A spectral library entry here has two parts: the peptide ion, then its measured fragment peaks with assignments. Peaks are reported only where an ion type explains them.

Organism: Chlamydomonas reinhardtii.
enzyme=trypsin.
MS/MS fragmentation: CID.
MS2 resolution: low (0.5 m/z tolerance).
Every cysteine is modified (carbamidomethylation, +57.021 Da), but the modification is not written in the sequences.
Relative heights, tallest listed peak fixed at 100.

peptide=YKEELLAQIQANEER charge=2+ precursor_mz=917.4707
(1284.7;11) <y11>
(1172.7;20) <y10 M+1>
(1171.7;30) <y10>
(1088.6;18) <b9>
(1059.5;49) <y9 M+1>
(1058.5;100) <y9>
(988.6;14) <y8 M+1>
(987.5;28) <y8>
(975.6;12) <b8>
(908.6;61) <precursor-H2O++>
(860.4;15) <y7 M+1>
(859.4;26) <y7>
(847.5;13) <b7>
(776.4;19) <b6>
(758.4;14) <b6-H2O>
(746.4;24) <y6>
(618.3;23) <y5>
ID confidence: 0.99

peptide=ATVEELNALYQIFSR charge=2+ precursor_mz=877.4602
(1492.8;22) <b13>
(1475.8;9) <b13-NH3>
(1353.7;9) <y11>
(1346.8;29) <b12 M+1>
(1345.8;31) <b12>
(1328.7;11) <b12-NH3>
(1233.7;13) <b11 M+1>
(1232.7;19) <b11>
(1225.8;15) <y10 M+1>
(1224.7;19) <y10>
(1112.7;32) <y9 M+1>
(1111.7;52) <y9>
(1104.6;24) <b10>
(1088.6;8) <b10-NH3 M+1>
(1087.6;16) <b10-NH3>
(1086.6;11) <b10-H2O>
(998.6;19) <y8 M+1>
(997.6;37) <y8>
(942.6;17) <b9 M+1>
(941.6;26) <b9>
(927.6;31) <y7 M+1>
(926.6;56) <y7>
(925.5;9) <b9-NH3 M+1>
(924.6;27) <b9-NH3>
(923.6;20) <b9-H2O>
(829.5;12) <b8 M+1>
(828.5;26) <b8>
(814.5;43) <y6 M+1>
(813.5;100) <y6>
(810.4;14) <b8-H2O>
(757.5;9) <b7>
(740.5;10) <b7-NH3>
(651.5;22) <y5 M+1>
(650.5;59) <y5>
(643.5;11) <b6>
(625.4;11) <b6-H2O>
(523.5;12) <y4 M+1>
(522.5;34) <y4>
(409.4;37) <y3>
ID confidence: 0.99

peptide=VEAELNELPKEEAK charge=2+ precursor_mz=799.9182
(1382.7;22) <b12 M+1>
(1381.7;29) <b12>
(1370.7;11) <y12>
(1252.7;12) <b11>
(1171.7;22) <y10 M+1>
(1170.6;31) <y10>
(1153.6;15) <y10-NH3>
(1058.6;35) <y9 M+1>
(1057.6;69) <y9>
(1040.5;17) <y9-NH3>
(944.5;11) <y8 M+1>
(943.5;31) <y8>
(898.5;16) <b8>
(881.5;13) <b8-NH3>
(815.5;15) <y7 M+1>
(814.5;36) <y7>
(791.1;57) <precursor-H2O++>
(785.4;25) <b7>
(757.4;12) <a7>
(750.5;24) <y13++>
(702.4;47) <y6 M+1>
(701.4;100) <y6>
(686.1;93) <y12++>
(683.4;14) <y6-H2O>
(429.2;16) <b4>
ID confidence: 0.99